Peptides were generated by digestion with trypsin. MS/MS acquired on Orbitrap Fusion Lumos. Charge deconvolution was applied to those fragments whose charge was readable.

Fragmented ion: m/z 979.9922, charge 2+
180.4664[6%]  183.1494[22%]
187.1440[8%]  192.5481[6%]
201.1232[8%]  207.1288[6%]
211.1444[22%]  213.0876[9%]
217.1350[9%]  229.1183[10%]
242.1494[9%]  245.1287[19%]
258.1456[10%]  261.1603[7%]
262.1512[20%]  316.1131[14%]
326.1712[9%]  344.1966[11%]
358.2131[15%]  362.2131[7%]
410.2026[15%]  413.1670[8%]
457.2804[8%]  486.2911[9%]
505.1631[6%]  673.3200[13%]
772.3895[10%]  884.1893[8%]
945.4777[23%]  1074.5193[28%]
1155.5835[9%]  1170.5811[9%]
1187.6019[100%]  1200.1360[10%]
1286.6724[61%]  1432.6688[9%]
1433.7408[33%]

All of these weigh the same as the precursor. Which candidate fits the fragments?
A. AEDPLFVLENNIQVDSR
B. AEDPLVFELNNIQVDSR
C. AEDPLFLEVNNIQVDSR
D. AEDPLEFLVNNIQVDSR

AEDPLFVLENNIQVDSR, choice A.

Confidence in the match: 99%
Fragment matches: 262.15 -> y2; 945.48 -> y8; 1074.52 -> y9; 1187.60 -> y10; 1286.67 -> y11; 1433.74 -> y12; 316.11 -> b3; 413.17 -> b4; 673.32 -> b6; 772.39 -> b7; 1170.58 -> y10-NH3; 183.15 -> int PL-CO; 211.14 -> int PL; 213.09 -> int DP; 242.15 -> int IQ; 261.16 -> int LF; 326.17 -> int DPL; 358.21 -> int PLF; 457.28 -> int PLFV